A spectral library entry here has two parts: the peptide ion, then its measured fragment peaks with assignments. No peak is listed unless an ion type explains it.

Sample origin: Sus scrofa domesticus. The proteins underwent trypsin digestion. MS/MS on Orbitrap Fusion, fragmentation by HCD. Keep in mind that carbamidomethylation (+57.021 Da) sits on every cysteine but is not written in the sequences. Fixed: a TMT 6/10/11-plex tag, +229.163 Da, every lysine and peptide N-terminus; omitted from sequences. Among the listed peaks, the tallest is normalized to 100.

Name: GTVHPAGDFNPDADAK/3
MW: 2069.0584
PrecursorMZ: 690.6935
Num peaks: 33
110.071 48 imm H
120.081 9 imm F
141.102 19 internal PA-28
169.097 15 internal PA
185.092 7 internal PD-28
213.087 11 internal PD
226.118 12 internal PAG
230.170 76 intact tag
284.124 6 internal PDA
312.687 52 b4(2+)
341.145 32 internal PAGD
361.214 8 b5(2+)
376.276 55 y1
388.239 30 b2
396.732 14 b6(2+)
423.232 10 y6(2+)
425.243 14 b7(2+)
447.313 65 y2
459.312 22 a3
482.756 76 b8(2+)
487.307 72 b3
556.289 5 b9(2+)
562.340 22 y3
596.368 41 a4
602.256 8 internal PAGDFN
613.311 12 b10(2+)
624.366 100 b4
633.377 41 y4
748.406 16 y5
827.450 8 y6-18
845.456 68 y6
959.502 9 y7
964.504 10 b8
Probability: 99%

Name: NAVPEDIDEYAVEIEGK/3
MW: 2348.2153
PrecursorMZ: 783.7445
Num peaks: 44
102.055 2 imm E
136.076 37 imm Y
143.118 4 internal AV-28
171.112 2 internal AV
197.128 3 internal VP
201.123 5 internal DI-28
207.113 2 internal YA-28
215.139 4 internal EI-28
217.081 2 internal ED-28
227.102 2 internal PE
229.118 7 internal DI
230.170 18 intact tag
235.107 3 internal YA
243.134 1 internal EI
245.076 14 internal ED
300.155 2 internal AVE
342.129 16 internal PED
344.145 3 internal DID
344.212 3 b1
358.161 2 internal EDI
364.149 2 internal EYA
376.275 14 y1
387.254 2 a2
408.139 3 internal DEY
415.250 20 b2
433.297 49 y2
455.213 3 internal PEDI
479.178 2 internal DEYA
486.322 4 a3
514.318 100 b3
544.330 3 y3-18
562.339 34 y3
570.240 28 internal PEDID
675.422 20 y4
699.281 11 internal PEDIDE
740.411 8 b5
786.453 4 y5-18
804.464 21 y5
855.439 34 b6
903.532 12 y6
968.521 13 b7
974.567 5 y7
1083.547 10 b8
1212.589 16 b9
Probability: 99%

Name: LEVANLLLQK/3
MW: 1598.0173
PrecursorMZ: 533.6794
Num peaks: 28
186.087 4 internal AN
199.180 4 internal LL-28
227.175 1 internal LL
230.170 24 intact tag
242.150 2 internal LQ
244.158 4 y2-17(2+)
252.671 1 y2(2+)
309.213 1 y3(2+)
315.259 3 a1
343.254 7 b1
376.276 45 y1
444.302 2 a2
472.297 20 b2
486.324 5 y2-18
487.308 15 y2-17
504.334 46 y2
543.371 4 a3
553.353 1 b3-18
571.365 27 b3
614.406 2 a4
617.418 37 y3
642.402 38 b4
728.450 8 a5
730.502 7 y4
756.444 100 b5
841.533 7 a6
869.528 30 b6
982.612 4 b7
Probability: 99%

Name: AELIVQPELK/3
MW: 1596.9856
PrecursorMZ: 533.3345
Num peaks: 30
101.071 7 imm Q
102.055 2 imm E
199.107 11 internal PE-28
209.092 2 internal PE-18
227.102 11 internal PE
228.134 6 internal VQ
230.170 24 intact tag
273.212 3 a1
301.207 7 b1
358.231 8 y4(2+)
376.276 41 y1
402.255 5 a2
413.255 5 y5-18(2+)
430.250 49 b2
489.360 41 y2
515.339 14 a3
543.334 100 b3
600.391 6 y3-18
618.402 21 y3
628.422 10 a4
656.417 86 b4
697.445 1 y4-18
715.454 59 y4
727.492 3 a5
755.486 21 b5
825.497 1 y5-18
826.486 8 y5-17
843.513 1 y5
855.546 1 a6
883.544 6 b6
Probability: 99%